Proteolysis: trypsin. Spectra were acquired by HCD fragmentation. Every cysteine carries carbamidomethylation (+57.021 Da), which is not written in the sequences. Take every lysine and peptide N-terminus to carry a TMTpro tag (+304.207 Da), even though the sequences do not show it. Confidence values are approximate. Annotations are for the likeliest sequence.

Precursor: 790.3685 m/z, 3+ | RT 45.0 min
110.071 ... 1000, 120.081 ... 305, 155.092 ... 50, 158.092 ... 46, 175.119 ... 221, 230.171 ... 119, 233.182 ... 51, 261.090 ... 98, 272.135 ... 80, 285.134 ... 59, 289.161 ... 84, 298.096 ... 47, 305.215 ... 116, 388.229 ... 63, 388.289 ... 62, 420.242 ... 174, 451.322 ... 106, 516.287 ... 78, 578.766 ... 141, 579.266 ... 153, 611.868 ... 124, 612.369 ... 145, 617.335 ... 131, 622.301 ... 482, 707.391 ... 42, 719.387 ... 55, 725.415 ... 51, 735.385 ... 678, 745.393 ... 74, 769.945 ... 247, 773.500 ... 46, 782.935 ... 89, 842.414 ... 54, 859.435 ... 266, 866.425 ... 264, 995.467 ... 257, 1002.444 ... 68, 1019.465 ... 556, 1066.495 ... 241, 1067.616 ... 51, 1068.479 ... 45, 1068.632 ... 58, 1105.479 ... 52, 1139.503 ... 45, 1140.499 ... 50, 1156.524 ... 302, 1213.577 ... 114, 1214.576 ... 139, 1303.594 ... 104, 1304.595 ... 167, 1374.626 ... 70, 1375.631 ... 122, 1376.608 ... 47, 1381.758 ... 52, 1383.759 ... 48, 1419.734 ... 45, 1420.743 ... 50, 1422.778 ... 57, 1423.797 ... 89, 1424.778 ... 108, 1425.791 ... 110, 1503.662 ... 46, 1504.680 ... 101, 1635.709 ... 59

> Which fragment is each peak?
110.071 is Imm-H; 735.385 is b4+; 1019.465 is y8+; 622.301 is b3+; 120.081 is Imm-F; 1156.524 is y9+; 859.435 is y7+; 866.425 is b5+; 995.467 is b6+; 1066.495 is b7+; 175.119 is y1+; 420.242 is b1+; 579.266 is y9++ isotope; 578.766 is y9++; 1214.576 is b8+ isotope; 617.335 is y5+; 305.215 is intact tag; 1213.577 is b8+; 1303.594 is y10+; 261.090 is internal ME; 289.161 is y2+; 272.135 is y2-NH3+; 516.287 is y4+; 745.393 is y6+; 1374.626 is y11+; 1002.444 is y8-NH3+; 388.229 is y3+; 285.134 is internal FH; 842.414 is y7-NH3+; 1140.499 is y9-NH3+ isotope; 298.096 is internal HC; 1503.662 is y12+; 158.092 is y1-NH3+; 1139.503 is y9-NH3+; 707.391 is a4+

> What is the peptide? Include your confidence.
{"DSDLMEAFHCNQTQVNR": "very high, 99%"}

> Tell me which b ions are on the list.
b1, b3, b4, b5, b6, b7 and b8.

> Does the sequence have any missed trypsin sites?
None present.

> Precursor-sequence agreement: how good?
Error -1.0 ppm vs. calculated m/z 790.3693.

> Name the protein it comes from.
Cell cycle checkpoint protein RAD1 (RAD1, O60671), residues 206 to 222.